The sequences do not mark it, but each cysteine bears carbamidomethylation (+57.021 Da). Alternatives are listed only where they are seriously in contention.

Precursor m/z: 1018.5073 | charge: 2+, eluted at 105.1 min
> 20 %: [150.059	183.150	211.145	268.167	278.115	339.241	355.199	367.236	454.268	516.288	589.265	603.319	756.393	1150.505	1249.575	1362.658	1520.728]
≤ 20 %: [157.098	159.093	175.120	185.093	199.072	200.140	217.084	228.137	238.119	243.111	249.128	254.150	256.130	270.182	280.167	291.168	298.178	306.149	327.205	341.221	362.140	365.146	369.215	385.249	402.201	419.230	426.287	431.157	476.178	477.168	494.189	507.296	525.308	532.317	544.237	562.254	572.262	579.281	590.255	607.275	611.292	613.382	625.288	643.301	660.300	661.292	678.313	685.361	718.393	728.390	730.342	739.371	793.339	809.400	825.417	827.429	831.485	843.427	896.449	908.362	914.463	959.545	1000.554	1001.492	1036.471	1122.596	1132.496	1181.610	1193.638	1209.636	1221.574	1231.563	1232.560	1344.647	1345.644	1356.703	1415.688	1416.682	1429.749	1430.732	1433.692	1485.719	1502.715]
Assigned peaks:
- 150.06: y1 +M
- 249.13: y2 +V
- 306.15: y3 +G
- 419.23: y4 +L
- 516.29: y5 +P
- 603.32: y6 +S
- 1000.55: y10
- 1429.75: y14
- 217.08: b2 +ES
- 494.19: b4 +YN
- 607.28: b5 +L
- 678.31: b6 +A
- 793.34: b7 +D
- 908.36: b8 +D
- 1036.47: b9 +K
- 1150.51: b10 +N
- 1249.58: b11 +V
- 625.29: b11++
- 1362.66: b12 +I
- 1433.69: b13 +A
- 1520.73: b14 +S
- 809.40: b15++ +P
- 199.07: b2-H2O
- 362.14: b3-H2O
- 476.18: b4-H2O
- 477.17: b4-NH3
- 589.27: b5-H2O
- 660.30: b6-H2O
- 661.29: b6-NH3
- 1132.50: b10-H2O
- 1231.56: b11-H2O
- 1344.65: b12-H2O
- 1345.64: b12-NH3
- 1415.69: b13-H2O
- 1416.68: b13-NH3
- 1502.72: b14-H2O
- 579.28: a5
- 1221.57: a11
- 157.10: internal-GV
- 183.15: internal-PL-CO
- 185.09: internal-SP
- 200.14: internal-NL-CO
- 211.15: internal-PL
- 228.14: internal-NL
- 238.12: internal-ASP-H2O
- 256.13: internal-ASP
- 268.17: internal-PLG
- 270.18: internal-LGV
- 278.12: internal-YN
- 280.17: internal-SPL-H2O
- 298.18: internal-SPL
- 327.21: internal-NVI
- 355.20: internal-SPLG
- 365.15: internal-SYN
- 367.24: internal-PLGV
- 369.22: internal-IASP
- 1232.56: b11-H2O M+1
Suggested sequence: ESYNLADDKNVIASPLGVM
Estimated probability: 99%
Precursor error: +3.4 ppm
Share of listed intensity explained: 70%
Cleavages seen: 16 of 18
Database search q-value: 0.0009
Measured neutral mass: 2035.000 Da

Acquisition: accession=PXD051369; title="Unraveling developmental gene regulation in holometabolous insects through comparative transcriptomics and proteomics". The biological source of the sample is Bombyx mori. The sample: material: whole animal; time: pupa, day 3 post-pupation; stage: pupa. Cleavage enzyme: trypsin. For these measurements the instrument was Orbitrap Exploris 480 and fragmentation was done by HCD.